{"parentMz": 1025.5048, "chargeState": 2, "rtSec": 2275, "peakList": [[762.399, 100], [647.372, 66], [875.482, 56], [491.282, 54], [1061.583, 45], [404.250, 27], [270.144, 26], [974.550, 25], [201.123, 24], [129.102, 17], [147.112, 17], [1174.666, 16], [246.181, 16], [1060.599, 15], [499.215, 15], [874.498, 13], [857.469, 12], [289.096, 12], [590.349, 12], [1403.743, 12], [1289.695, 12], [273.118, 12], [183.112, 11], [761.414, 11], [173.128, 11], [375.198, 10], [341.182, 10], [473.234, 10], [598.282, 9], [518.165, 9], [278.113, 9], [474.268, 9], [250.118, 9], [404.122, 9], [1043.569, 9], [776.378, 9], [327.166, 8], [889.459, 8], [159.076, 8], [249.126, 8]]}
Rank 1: VTSANC[Propionamide]NDLSVIDGVSGTVK (90%)
Formula: C84H144N24O33S
Calculated mass: 2049.0048 Da
Precursor mass error: -4.8 ppm
Explained intensity: 83%
Backbone bonds with an ion: 15 of 19
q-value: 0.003
Fragment annotation:
ion	m/z
y(1)-H2O	129.102
y(1)	147.112
int. SA	159.076
a(2)	173.128
b(2)-H2O	183.112
b(2)	201.123
y(2)	246.181
b(3)-H2O	270.144
int. SAN	273.118
int. NC[Propionamide]	289.096
b(4)-H2O	341.182
int. C[Propionamide]ND	404.122
y(4)	404.250
b(5)	473.234
y(5)	491.282
int. NC[Propionamide]ND	518.165
y(6)	590.349
y(7)	647.372
y(8)	762.399
y(9)-H2O	857.469
y(9)	875.482
y(10)	974.550
y(11)-H2O	1043.569
y(11)	1061.583
y(12)	1174.666
y(13)	1289.695
y(14)	1403.743

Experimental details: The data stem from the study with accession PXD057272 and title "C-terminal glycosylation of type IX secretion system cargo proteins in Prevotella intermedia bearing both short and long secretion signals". The sample was taken from Prevotella intermedia ATCC 25611 = DSM 20706. Sample details: strain: ATCC 25611; medium: brain-heart infusion and tryptic soy broth with hemin, vitamin K and cysteine; time: 24 h growth. Protein cleavage by trypsin. Note that the instrument was Orbitrap Fusion Lumos.